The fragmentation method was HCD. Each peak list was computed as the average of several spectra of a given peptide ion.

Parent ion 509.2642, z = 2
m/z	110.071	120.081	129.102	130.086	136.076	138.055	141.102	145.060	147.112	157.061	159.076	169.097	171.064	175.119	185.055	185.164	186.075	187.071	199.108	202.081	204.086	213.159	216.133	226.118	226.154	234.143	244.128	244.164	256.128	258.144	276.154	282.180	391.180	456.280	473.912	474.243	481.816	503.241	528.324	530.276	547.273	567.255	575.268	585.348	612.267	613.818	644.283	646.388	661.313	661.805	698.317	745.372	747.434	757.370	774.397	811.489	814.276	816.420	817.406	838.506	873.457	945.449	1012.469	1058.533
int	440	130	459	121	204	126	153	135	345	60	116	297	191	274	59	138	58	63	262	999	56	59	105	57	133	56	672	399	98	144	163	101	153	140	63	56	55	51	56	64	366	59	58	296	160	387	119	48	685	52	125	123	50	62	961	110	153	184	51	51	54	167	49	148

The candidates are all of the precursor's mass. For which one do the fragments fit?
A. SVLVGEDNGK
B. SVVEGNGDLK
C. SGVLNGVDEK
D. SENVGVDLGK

It is C, SGVLNGVDEK. Matched b and y ions stand at 2 for A, 1 for B, 9 for C and 1 for D.

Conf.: 0.99
Interpreted peaks:
mz,ion
129.102,y1-H2O
130.086,y1-NH3
145.060,b2
147.112,y1
216.133,a3
226.118,b3-H2O
244.128,b3
258.144,y2-H2O
276.154,y2
391.180,y3
547.273,y5
644.283,y6-NH3
661.313,y6
757.370,y7-NH3
774.397,y7
873.457,y8